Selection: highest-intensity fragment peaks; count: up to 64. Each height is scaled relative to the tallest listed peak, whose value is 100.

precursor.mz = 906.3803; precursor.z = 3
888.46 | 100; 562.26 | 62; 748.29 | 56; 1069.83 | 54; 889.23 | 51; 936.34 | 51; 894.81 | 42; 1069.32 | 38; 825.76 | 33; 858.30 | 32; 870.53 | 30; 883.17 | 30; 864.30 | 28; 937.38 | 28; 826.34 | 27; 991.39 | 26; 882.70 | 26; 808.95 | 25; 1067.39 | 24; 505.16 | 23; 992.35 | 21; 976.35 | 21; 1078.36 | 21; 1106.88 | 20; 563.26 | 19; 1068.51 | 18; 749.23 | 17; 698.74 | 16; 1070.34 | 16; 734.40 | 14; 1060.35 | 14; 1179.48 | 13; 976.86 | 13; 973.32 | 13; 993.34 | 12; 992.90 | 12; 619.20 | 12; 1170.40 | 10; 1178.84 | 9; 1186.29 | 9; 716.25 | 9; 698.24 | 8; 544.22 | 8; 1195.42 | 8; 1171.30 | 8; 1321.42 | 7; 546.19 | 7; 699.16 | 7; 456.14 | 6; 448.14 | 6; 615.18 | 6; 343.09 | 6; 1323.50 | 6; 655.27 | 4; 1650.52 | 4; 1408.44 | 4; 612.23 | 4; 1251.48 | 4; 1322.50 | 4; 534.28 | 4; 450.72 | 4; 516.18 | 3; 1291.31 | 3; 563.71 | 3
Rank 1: SSWGGASTWASGGESNGAMSTWGGTGDR
Confidence: 99%
Mods: none; Calculated monoisotopic mass: 2716.1208 Da; Share of listed intensity explained: 56%; Cleavages seen: 14 of 27; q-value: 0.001; Protein's organism: Saccharomyces cerevisiae; Observed mass: 2716.119 Da; Stretches of unproven order: S1-W3, G4-A6, S7-T8, W9-A10, S11-E14, G17-A18, S20-T21, G26-R28
Fragment assignments:
343.09 → b_3-18
448.14 → y_4
505.16 → y_5
534.28 → y_10^2
544.22 → y_6-18
546.19 → b_6
562.26 → y_6
563.26 → y_6+i
615.18 → b_7-18
655.27 → y_13^2
698.74 → y_14^2
716.25 → b_8-18
734.40 → b_8
748.29 → y_7
749.23 → y_7+i
825.76 → b_18^2
864.30 → y_18^2
936.34 → y_9
937.38 → y_9+i
973.32 → b_10-18
976.35 → b_21-18^2
991.39 → b_10
992.90 → y_20^2
1060.35 → b_11-18
1067.39 → y_10
1068.51 → y_10+i
1069.83 → b_22-18^2
1078.36 → b_11 or b_22^2
1106.88 → b_23^2
1170.40 → y_25-17^2 or y_25-18^2
1179.48 → y_25^2
1186.29 → b_25^2
1195.42 → y_12
1321.42 → b_14
1322.50 → b_14+i
1408.44 → b_15
1650.52 → b_18

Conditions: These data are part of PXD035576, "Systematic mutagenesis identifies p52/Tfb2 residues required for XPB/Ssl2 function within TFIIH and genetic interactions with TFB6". Material from Saccharomyces cerevisiae was analysed. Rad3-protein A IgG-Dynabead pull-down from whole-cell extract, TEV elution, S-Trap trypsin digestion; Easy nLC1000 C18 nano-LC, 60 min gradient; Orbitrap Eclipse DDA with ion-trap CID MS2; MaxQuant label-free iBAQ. enzyme=trypsin. Acquisition instrument: Orbitrap Eclipse. Fragments were measured at unit resolution, so match them within 0.5 m/z.